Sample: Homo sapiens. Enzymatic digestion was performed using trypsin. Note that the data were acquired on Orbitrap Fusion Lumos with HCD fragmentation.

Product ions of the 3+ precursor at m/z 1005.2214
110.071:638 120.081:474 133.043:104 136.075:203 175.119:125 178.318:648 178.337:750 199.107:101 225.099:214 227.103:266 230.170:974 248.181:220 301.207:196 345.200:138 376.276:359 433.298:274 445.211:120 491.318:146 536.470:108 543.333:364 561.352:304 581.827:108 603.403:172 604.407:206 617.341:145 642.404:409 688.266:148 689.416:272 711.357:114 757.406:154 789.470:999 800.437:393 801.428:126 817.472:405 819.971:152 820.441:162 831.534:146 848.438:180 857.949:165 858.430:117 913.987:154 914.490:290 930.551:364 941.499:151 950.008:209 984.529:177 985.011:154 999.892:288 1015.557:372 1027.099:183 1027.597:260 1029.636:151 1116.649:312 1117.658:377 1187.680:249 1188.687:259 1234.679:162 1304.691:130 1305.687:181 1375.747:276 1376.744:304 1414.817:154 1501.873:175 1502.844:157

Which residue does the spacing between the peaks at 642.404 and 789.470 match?
The peaks are 147.066 apart, matching phenylalanine (F) with residue mass 147.068.

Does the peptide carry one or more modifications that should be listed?
Yes. What should be reported: a TMT 6/10/11-plex tag on the N-terminus and a TMT 6/10/11-plex tag on K24.

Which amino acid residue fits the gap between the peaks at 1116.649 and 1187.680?
The gap comes to 71.031. The residue that fits is alanine (A), residue mass 71.037.

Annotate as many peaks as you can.
b5	789.47
tag ion	230.17
H immonium	110.07
F immonium	120.08
b4	642.40
y5	817.47
b13++	800.44
y8 M+1	1117.66
b7	1015.56
b3	543.33
y6	930.55
y1	376.28
y8	1116.65
b11 M+1	1376.74
y3	561.35
b15++ M+1	914.49
b11	1375.75
y2	433.30
y4	689.42
internal PE	227.10
y9 M+1	1188.69
y9	1187.68
internal HS	225.10
b1	301.21
b10 M+1	1305.69
b14-H2O++	848.44
y12	1501.87
y11	1414.82
b15++	913.99
y13++	819.97
y7	1029.64
b10	1304.69
internal PEFA	445.21
internal PE-CO	199.11

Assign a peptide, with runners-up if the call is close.
[+229.1629]-ALEVFPEFAAAHSNLASVLQQQGK[+229.1629] (high)

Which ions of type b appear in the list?
b1, b3, b4, b5, b7, b10, b11, b13 and b15.

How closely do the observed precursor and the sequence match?
Calculation gives m/z 1005.2219, hence an error of -0.5 ppm.

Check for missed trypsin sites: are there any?
The peptide contains none.